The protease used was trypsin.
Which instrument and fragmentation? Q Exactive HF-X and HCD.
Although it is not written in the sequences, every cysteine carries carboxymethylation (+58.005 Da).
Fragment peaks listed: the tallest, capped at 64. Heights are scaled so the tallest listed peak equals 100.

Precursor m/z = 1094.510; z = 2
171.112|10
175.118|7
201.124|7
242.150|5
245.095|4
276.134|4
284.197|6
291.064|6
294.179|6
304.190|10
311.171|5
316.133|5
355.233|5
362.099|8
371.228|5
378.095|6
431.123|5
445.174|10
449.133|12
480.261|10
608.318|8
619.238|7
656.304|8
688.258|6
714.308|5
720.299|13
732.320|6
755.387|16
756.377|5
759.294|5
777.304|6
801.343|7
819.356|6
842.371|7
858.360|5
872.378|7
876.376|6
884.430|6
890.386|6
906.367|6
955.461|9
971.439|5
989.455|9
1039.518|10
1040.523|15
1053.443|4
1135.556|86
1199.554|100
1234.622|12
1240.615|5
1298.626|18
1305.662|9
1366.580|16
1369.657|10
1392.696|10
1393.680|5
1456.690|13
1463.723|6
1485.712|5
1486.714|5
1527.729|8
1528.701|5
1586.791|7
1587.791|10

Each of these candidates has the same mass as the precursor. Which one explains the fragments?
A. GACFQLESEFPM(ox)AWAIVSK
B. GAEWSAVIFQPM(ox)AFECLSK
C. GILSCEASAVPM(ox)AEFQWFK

C, peptide GILSCEASAVPM(ox)AEFQWFK. Matching the b and y ions to the spectrum gives 0 for A, 0 for B and 18 for C.

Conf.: very strong, 99%
Peak assignments:
m/z 171.112: b2
m/z 201.124: internal LS
m/z 245.095: internal PM(ox)
m/z 276.134: internal FQ
m/z 284.197: b3
m/z 291.064: internal CE
m/z 294.179: y2
m/z 316.133: internal PM(ox)A
m/z 362.099: internal CEA
m/z 371.228: b4
m/z 378.095: internal SCE
m/z 445.174: internal PM(ox)AE
m/z 449.133: internal SCEA
m/z 480.261: y3
m/z 608.318: y4
m/z 714.308: b7-18
m/z 720.299: internal PM(ox)AEFQ
m/z 732.320: b7
m/z 755.387: y5
m/z 801.343: b8-18
m/z 819.356: b8
m/z 872.378: b9-18
m/z 884.430: y6
m/z 890.386: b9
m/z 955.461: y7
m/z 989.455: b10
m/z 1135.556: y9-64
m/z 1199.554: y9
m/z 1234.622: y10-64
m/z 1298.626: y10
m/z 1305.662: y11-64
m/z 1369.657: y11
m/z 1392.696: y12-64
m/z 1456.690: y12
m/z 1463.723: y13-64
m/z 1527.729: y13